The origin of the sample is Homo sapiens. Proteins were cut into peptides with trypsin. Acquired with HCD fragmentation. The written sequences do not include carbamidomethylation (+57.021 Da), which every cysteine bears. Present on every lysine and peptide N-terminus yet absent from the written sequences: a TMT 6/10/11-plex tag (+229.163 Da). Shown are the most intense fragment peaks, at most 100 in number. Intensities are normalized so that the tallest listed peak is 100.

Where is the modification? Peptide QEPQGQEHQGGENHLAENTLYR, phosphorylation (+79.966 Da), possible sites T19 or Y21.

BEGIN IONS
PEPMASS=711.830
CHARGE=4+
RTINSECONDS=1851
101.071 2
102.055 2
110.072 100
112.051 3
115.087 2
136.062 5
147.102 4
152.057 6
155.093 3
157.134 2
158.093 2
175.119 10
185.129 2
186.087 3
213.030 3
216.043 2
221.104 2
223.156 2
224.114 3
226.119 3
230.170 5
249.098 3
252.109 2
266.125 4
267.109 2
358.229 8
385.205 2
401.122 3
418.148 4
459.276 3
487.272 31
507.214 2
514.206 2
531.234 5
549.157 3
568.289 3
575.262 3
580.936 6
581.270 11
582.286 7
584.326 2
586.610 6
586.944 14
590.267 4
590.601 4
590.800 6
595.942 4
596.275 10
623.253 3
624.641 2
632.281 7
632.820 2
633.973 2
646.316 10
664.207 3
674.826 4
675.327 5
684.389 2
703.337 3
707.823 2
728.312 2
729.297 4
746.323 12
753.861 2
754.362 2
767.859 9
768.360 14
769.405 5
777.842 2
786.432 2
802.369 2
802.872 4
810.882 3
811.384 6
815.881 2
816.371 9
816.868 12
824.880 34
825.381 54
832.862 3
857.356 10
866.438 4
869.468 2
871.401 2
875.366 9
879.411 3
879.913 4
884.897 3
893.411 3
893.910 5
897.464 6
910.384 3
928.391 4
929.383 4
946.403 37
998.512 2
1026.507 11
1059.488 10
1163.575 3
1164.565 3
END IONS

The modification is on Y21: QEPQGQEHQGGENHLAENTLY(ph)R. When tested against y2 at 418.148 and y3 at 531.234, the placement at Y21 holds and the placement at T19 does not.

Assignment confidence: near certain
What each peak is:
101.071	imm Q
102.055	imm E
110.072	imm H
157.134	int. LA-CO
158.093	y1-NH3
175.119	y1
185.129	int. LA
186.087	int. QG
216.043	imm Y(ph)
224.114	int. NH-CO
226.119	int. PQ
230.170	cleaved tag
249.098	int. EH-H2O
252.109	int. NH
266.125	int. HQ
267.109	int. EH
358.229	b1
401.122	y2-NH3
418.148	y2
459.276	a2
487.272	b2
514.206	y3-NH3
531.234	y3
582.286	b8^2+
584.326	b3
590.267	y9-NH3^2+
595.942	b14^3+
632.281	y4
646.316	b9^2+
674.826	b10^2+
675.327	b10^2+ 13C
703.337	b11^2+
728.312	y5-H2O
729.297	y5-NH3
746.323	y5
767.859	b12^2+
768.360	b12^2+ 13C
769.405	b5
815.881	b13-H2O^2+
816.371	b13-NH3^2+
816.868	b13-NH3^2+ 13C
824.880	b13^2+
825.381	b13^2+ 13C
832.862	y14-NH3^2+
857.356	y6-H2O
869.468	a6
875.366	y6
884.897	b14-NH3^2+
893.411	b14^2+
893.910	b14^2+ 13C
897.464	b6
928.391	y7-H2O
929.383	y7-NH3
946.403	y7
998.512	a7
1026.507	b7
1059.488	y8
1163.575	b8